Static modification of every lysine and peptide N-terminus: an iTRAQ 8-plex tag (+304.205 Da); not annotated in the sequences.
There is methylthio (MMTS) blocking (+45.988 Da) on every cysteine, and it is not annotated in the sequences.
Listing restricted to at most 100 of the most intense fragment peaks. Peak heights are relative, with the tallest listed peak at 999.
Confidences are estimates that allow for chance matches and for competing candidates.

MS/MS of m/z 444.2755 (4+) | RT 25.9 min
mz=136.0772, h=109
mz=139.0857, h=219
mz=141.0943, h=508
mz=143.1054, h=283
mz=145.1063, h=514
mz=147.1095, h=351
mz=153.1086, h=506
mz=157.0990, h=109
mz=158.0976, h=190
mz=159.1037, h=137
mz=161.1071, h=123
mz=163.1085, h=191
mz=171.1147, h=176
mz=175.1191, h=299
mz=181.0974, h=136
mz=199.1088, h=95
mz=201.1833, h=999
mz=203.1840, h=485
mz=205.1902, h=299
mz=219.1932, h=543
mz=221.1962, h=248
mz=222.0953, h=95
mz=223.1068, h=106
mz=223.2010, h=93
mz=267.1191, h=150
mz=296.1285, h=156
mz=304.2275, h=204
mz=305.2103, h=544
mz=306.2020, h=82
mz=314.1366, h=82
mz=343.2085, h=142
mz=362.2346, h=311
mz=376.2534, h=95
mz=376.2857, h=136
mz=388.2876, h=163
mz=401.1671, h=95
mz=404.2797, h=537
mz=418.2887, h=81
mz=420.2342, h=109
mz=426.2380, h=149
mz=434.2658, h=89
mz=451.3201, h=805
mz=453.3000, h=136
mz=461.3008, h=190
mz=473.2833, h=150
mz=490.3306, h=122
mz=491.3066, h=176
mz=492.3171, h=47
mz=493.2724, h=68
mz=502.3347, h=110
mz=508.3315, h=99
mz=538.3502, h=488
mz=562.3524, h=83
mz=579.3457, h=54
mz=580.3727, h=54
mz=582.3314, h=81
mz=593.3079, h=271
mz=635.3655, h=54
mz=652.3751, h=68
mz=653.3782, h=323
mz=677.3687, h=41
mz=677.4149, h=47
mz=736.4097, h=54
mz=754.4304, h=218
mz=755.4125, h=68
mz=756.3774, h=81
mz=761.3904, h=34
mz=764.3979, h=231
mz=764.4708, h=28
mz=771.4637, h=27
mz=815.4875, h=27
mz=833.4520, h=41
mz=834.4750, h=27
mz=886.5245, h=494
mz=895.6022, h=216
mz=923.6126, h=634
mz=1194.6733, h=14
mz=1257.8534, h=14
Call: VSKPTDSK 0.99
PTMs: only the fixed ones
Chemical formula: C57[13C]21H136N19[15N]3O23
Calculated mass: 1773.0764 Da
Precursor mass error: -2.0 ppm
Intensity explained: 30%
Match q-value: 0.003
Measured neutral mass: 1773.073 Da
Residues whose order the peaks leave open: none
Identified fragments: 451.3201 is y1 +K, 538.3502 is y2 +S, 653.3782 is y3 +D, 754.4304 is y4 +T, 426.2380 is y5^2 +P, 404.2797 is b1 +V, 491.3066 is b2 +S, 923.6126 is b3 +K, 635.3655 is y3-H2O, 736.4097 is y4-H2O, 833.4520 is y5-H2O, 453.3000 is b3-H2O^2, 376.2857 is a1, 895.6022 is a3, 314.1366 is PTD internal, 401.1671 is PTDS internal, 305.2103 is intact tag

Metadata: Sample organism: Homo sapiens. Sample conditions: strain: Calu-3; material: cells. Enzyme: trypsin. The peptides were measured on TripleTOF 5600.